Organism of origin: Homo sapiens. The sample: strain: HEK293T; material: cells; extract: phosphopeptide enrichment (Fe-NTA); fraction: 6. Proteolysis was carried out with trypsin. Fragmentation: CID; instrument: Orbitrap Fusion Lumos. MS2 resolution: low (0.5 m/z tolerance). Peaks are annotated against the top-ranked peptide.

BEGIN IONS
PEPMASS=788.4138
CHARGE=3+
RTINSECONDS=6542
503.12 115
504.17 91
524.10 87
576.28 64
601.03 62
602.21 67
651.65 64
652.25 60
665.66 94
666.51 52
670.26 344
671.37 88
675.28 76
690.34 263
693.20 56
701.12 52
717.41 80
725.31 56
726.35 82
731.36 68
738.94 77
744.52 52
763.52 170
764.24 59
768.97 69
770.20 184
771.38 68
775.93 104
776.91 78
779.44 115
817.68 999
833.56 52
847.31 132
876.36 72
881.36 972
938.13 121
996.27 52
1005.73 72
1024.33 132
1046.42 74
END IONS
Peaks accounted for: 524.10 = b2 | 670.26 = y6 | 671.37 = y6 isotope | 693.20 = b12-98^2+ | 744.52 = y14^2+ | 763.52 = b5 | 847.31 = b14^2+ or b15-98^2+ | 876.36 = b6 | 1046.42 = b8
Possible peptides:
  [+229.1629]-LT[+79.9663]PAAIGIANAT[+79.9663]PIPGDLLR	highly likely
Elemental formula: C97[13C]4H174N25[15N]O34P2 | Precursor error: -3.0 ppm | Cleavages seen: 5 of 19 | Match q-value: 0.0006 | From protein: Tau-tubulin kinase 2 (TTBK2, Q6IQ55) | Protein positions: 321-340 | Species: Homo sapiens | Order taken from the database: L1-T2, P3-A5, G7-I8, A9-I14, P15-R20